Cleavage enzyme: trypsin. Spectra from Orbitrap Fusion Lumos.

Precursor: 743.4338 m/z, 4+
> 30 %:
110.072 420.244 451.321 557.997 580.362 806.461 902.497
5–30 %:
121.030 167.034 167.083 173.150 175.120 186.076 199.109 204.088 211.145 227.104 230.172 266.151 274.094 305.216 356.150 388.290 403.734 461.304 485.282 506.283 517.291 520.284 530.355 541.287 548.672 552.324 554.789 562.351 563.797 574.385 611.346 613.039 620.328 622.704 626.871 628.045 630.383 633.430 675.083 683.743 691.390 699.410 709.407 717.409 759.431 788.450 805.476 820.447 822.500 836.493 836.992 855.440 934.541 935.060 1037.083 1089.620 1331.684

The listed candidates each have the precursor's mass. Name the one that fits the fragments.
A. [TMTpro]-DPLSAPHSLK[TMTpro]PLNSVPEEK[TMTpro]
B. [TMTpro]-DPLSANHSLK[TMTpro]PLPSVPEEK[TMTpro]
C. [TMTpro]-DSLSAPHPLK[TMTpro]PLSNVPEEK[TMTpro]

B
The counts of b and y ions that match are 11 for A, 17 for B and 8 for C.

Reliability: confident
Matched peaks: 110.07 imm(H); 199.11 int. PE-CO; 211.15 int. PL; 227.10 int. PE; 305.22 intact tag; 356.15 int. PEE; 403.73 y4(2+); 420.24 b1; 451.32 y1; 517.29 b2; 520.28 b7(2+); 554.79 b8-H2O(2+); 558.00 b10(3+); 562.35 y2-H2O; 563.80 b8(2+); 580.36 y2; 628.05 b12(3+); 630.38 b3; 633.43 int. SLK[TMTpro]; 691.39 y3-H2O; 699.41 b4-H2O; 709.41 y3; 717.41 b4; 788.45 b5; 806.46 y4; 836.49 b10(2+); 836.99 b10(2+) isotope; 902.50 b6; 1089.62 y7